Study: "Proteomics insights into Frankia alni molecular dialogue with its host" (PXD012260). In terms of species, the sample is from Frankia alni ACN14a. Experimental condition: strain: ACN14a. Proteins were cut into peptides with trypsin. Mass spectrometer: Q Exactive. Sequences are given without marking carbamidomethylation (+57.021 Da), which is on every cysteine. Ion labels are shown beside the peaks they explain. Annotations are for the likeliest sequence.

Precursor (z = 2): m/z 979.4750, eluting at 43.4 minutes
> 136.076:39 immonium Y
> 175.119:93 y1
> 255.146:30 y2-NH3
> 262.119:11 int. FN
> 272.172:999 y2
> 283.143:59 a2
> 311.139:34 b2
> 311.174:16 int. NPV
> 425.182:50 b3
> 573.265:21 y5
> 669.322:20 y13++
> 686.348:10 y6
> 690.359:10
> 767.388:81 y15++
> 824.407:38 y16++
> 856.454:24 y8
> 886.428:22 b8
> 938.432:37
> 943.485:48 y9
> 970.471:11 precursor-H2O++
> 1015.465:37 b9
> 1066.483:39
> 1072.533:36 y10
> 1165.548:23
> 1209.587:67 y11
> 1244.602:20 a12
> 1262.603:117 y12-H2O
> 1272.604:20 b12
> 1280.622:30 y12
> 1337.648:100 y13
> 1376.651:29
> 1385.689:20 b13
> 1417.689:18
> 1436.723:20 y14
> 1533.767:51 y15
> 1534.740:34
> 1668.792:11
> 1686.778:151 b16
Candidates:
  YFNPVGAHESGLLGEDPR (prob. 99%)
Modified residues: none
Formula: C87H128N24O28
Explained intensity: 92%
Bonds covered: 13 of 17
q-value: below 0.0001
From protein: UDP-glucose 4-epimerase (galE, Q0RDT8)
Observed mass: 1956.935 Da
Order taken from the database: Y1-F2, G11-L12, G14-D16